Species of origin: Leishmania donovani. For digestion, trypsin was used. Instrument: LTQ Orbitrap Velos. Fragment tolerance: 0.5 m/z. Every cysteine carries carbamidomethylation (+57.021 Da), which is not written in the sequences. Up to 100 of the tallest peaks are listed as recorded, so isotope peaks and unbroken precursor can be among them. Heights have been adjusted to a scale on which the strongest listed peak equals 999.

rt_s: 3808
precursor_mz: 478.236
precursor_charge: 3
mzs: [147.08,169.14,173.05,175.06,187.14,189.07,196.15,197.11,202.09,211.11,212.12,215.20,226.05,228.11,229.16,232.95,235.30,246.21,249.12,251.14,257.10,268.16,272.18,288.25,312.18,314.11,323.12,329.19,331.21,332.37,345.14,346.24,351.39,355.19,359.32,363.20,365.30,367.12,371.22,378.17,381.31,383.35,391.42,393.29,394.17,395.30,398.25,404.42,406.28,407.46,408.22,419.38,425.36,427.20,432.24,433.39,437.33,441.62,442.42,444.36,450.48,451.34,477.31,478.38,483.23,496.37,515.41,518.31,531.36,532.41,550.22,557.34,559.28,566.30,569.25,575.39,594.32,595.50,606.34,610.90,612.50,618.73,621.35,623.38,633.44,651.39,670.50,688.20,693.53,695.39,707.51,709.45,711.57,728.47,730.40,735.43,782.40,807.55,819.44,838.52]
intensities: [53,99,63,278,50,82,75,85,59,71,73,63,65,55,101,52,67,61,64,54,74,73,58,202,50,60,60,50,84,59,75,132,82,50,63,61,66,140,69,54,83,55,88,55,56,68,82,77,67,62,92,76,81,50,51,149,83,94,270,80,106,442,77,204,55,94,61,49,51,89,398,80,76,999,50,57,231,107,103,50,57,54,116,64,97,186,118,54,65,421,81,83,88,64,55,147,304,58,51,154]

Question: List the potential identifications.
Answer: NQHGLTSEDYIR
Estimated probability: 99%

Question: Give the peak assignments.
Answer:
y1	175.06
a2	215.20
y2	288.25
b3-17	363.20
b8-18^2+	425.36
b4	437.33
y7^2+	442.42
y3	451.34
b5	550.22
y4	566.30
b6	651.39
y5	695.39
y6	782.40

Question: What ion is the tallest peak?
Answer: Identity of m/z 566.30: y4 - the last 4 residues (DYIR), charge 1+.

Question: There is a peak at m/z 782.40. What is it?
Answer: For m/z 782.40, the assignment is y6: the last 6 residues (SEDYIR), charge 1+.

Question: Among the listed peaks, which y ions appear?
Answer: y1, y2, y3, y4, y5, y6 and y7.

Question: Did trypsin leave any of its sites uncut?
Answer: None present.